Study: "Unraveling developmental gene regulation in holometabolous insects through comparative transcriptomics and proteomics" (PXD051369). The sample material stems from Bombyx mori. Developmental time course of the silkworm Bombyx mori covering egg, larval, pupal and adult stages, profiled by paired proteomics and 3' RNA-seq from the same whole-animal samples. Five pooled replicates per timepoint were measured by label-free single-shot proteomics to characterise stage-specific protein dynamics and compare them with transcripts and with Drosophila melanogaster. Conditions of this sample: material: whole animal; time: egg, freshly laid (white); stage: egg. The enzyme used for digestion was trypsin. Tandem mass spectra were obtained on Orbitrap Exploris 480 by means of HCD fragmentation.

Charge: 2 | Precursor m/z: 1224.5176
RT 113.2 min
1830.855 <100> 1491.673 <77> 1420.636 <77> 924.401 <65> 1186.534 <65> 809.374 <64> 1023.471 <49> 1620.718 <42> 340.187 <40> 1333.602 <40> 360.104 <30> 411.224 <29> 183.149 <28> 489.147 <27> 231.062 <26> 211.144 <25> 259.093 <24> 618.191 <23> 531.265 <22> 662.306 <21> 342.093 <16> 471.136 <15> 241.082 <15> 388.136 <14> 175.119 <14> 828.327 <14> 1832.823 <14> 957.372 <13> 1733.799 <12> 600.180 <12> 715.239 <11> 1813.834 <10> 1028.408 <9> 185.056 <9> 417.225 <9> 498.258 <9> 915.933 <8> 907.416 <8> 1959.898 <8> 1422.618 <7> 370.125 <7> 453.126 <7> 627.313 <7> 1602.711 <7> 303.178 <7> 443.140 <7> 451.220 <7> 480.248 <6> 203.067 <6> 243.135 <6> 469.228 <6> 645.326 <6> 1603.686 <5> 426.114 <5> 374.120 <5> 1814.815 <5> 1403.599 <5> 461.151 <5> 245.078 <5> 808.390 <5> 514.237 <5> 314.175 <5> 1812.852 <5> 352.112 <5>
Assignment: N(+0.98)DEEEPLEASFYVDFMNNQR
Confidence: 98%
Alternatives: none found
Formula: C105H150N26O40S | Monoisotopic mass: 2447.0223 Da | Bonds covered: 18 of 19 | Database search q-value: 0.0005 | Observed mass: 2447.021 Da
Explained peaks:
175.119 → y1+
183.149 → int PL-CO
203.067 → a2+
211.144 → int PL
231.062 → b2+
241.082 → int EE-H2O
243.135 → int LE
245.078 → int DE
259.093 → int EE
303.178 → y2+
340.187 → int EPL
342.093 → b3-H2O+
360.104 → b3+
370.125 → int EEE-H2O
374.120 → int DEE
388.136 → int EEE
411.224 → int PLEA
417.225 → y3+
461.151 → a4+
469.228 → int EEPL
471.136 → b4-H2O+
489.147 → b4+
498.258 → int PLEAS
514.237 → y4-NH3+
531.265 → y4+
600.180 → b5-H2O+
618.191 → b5+
645.326 → int PLEASF
662.306 → y5+
715.239 → b6+
809.374 → y6+
828.327 → b7+
907.416 → y15-NH3++
915.933 → y15++
924.401 → y7+
957.372 → b8+
1023.471 → y8+
1028.408 → b9+
1186.534 → y9+
1333.602 → y10+
1403.599 → y11-NH3+
1420.636 → y11+
1491.673 → y12+
1602.711 → y13-H2O+
1603.686 → y13-NH3+
1620.718 → y13+
1733.799 → y14+
1812.852 → y15-H2O+
1813.834 → y15-NH3+
1830.855 → y15+
1959.898 → y16+